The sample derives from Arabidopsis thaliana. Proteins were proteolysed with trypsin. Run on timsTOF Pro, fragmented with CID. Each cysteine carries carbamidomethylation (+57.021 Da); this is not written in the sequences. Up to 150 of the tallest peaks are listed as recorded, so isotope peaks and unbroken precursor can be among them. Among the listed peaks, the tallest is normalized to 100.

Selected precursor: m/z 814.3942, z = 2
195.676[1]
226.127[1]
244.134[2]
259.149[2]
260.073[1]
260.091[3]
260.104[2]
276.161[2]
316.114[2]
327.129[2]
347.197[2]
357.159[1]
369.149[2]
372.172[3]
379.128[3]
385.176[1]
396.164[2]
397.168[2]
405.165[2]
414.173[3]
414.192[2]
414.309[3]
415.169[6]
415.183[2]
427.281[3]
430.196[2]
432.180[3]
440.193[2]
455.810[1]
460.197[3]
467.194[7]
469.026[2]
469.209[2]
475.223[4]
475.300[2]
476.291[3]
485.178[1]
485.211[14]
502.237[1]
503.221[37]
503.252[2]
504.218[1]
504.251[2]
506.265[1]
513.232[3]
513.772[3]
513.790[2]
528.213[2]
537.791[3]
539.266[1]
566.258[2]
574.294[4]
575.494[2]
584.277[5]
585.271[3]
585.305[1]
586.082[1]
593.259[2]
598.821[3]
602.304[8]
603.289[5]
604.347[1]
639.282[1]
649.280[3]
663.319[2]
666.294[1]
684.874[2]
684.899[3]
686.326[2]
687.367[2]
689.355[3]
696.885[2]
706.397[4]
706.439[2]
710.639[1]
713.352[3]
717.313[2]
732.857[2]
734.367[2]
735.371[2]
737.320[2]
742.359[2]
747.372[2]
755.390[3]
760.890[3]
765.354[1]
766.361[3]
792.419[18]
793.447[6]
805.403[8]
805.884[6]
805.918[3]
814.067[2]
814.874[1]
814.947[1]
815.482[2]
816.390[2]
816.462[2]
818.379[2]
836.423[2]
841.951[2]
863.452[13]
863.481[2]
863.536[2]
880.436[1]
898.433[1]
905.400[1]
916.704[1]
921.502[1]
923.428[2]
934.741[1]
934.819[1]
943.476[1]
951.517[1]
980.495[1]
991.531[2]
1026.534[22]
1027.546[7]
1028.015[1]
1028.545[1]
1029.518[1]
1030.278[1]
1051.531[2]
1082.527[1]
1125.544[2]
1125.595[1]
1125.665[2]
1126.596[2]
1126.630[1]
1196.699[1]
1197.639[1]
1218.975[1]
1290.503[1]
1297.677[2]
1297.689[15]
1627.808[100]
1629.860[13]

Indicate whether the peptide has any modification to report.
No reportable modification.

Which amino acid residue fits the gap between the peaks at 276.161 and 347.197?
They sit 71.036 apart, and that matches alanine (A) (residue mass 71.037).

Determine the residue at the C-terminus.
Lysine (K)

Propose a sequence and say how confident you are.
SGDATAVYASTEKAEK
Estimated confidence: 0.99

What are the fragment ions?
260.09 -> b3, 276.16 -> y2, 347.20 -> y3, 414.17 -> b5-H2O, 432.18 -> b5, 475.22 -> a6, 475.30 -> y4, 485.21 -> b6-H2O, 503.22 -> b6, 513.77 -> y9(2+), 584.28 -> b7-H2O, 598.82 -> y11(2+), 604.35 -> y5, 684.87 -> y13(2+), 687.37 -> y6-H2O, 765.35 -> b8, 792.42 -> y7, 805.40 -> precursor-H2O(2+), 805.88 -> precursor-NH3(2+), 818.38 -> b9-H2O, 863.45 -> y8, 905.40 -> b10-H2O, 923.43 -> b10, 1026.53 -> y9, 1027.55 -> y9 M+1, 1028.55 -> y9 M+2, 1125.60 -> y10, 1297.68 -> y12, 1627.81 -> precursor

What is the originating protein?
Bifunctional UDP-glucose 4-epimerase and UDP-xylose 4-epimerase 1 (UGE1, Q42605), residues 304 to 319; it is shared, with other genes numbering 1.

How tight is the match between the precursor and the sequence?
Taking 814.3941 as the calculated m/z, the error equals +0.1 ppm.

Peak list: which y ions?
y2, y3, y4, y5, y7, y8, y9, y10, y11, y12 and y13.